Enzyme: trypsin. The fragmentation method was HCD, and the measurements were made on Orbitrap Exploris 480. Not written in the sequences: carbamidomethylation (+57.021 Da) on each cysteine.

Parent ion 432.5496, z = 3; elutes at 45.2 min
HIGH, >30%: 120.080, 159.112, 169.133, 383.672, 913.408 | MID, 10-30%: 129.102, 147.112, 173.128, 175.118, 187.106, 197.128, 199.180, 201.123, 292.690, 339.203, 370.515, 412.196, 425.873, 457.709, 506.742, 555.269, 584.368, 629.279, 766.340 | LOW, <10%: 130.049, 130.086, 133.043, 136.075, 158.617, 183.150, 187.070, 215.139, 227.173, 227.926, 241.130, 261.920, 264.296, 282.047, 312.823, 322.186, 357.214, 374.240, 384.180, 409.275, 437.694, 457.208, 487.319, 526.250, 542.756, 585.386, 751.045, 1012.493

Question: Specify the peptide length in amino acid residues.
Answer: Residues: 10.

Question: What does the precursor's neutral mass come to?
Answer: Mass (neutral) 1294.627 Da, computed as (m/z − 1.00728) × 3.

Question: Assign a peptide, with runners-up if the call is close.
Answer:
#1 SVPVFHCFFR	very high

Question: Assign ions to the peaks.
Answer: 120.080 imm(F), 133.043 imm(C(cam)), 159.112 a2, 169.133 int(VP-CO), 175.118 y1, 187.106 b2, 197.128 int(VP), 322.186 y2, 370.515 y8+++, 383.672 y5++, 457.208 y6++, 506.742 y7++, 555.269 y8++, 629.279 y4, 766.340 y5, 913.408 y6